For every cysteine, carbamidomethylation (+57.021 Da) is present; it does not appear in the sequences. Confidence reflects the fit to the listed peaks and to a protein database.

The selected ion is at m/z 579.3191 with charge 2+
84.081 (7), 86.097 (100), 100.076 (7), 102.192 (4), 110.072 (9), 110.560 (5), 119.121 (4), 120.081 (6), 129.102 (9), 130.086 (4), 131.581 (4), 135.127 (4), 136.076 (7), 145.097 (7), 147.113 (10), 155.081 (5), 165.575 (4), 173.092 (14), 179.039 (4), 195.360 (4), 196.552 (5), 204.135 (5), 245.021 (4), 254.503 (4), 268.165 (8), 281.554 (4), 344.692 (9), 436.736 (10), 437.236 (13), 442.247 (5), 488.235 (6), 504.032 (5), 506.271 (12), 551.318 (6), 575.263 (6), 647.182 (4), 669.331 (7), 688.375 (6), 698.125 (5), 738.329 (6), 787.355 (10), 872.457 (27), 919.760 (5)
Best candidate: ATIPSHLAYGK
Confidence: secure
Chemical formula: C53H84N14O15
Monoisotopic mass: 1156.6241 Da
Intensity explained: 67%
Backbone bonds with an ion: 6 of 10
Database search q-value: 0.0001
Protein: peptidylprolyl isomerase (fkbp11, A0A671X563)
Protein positions: 109-119
Organism: Sparus aurata
Precursor neutral mass: 1156.624 Da
Order taken from the database: A1-T2, P4-S5, L7-Y9
Assigned peaks:
84.081 7 imm(K-NH3)
86.097 100 imm(L/I)
100.076 7 n/a
102.192 4 n/a
110.072 9 imm(H)
110.560 5 n/a
119.121 4 n/a
120.081 6 n/a
129.102 9 y1-H2O+
130.086 4 y1-NH3+
131.581 4 n/a
135.127 4 n/a
136.076 7 imm(Y)
145.097 7 a2+
147.113 10 y1+
155.081 5 b2-H2O+
165.575 4 n/a
173.092 14 b2+
179.039 4 n/a
195.360 4 n/a
196.552 5 n/a
204.135 5 y2+
245.021 4 n/a
254.503 4 n/a
268.165 8 b3-H2O+
281.554 4 n/a
344.692 9 y6++
436.736 10 y8++
437.236 13 n/a
442.247 5 n/a
488.235 6 n/a
504.032 5 n/a
506.271 12 b10++
551.318 6 y5+
575.263 6 n/a
647.182 4 n/a
669.331 7 int. PSHLAY
688.375 6 y6+
698.125 5 n/a
738.329 6 n/a
787.355 10 n/a
872.457 27 y8+
919.760 5 n/a
Apparently also in the isolation window: TSRPESEVIYSPDEK (3+), giving 488.235 (y4+); 575.263 (y5+); 738.329 (y6+); 787.355 (b7+)

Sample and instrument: In terms of species, the sample is from Sparus aurata. Digestion enzyme: trypsin. The instrument in this experiment was Q Exactive.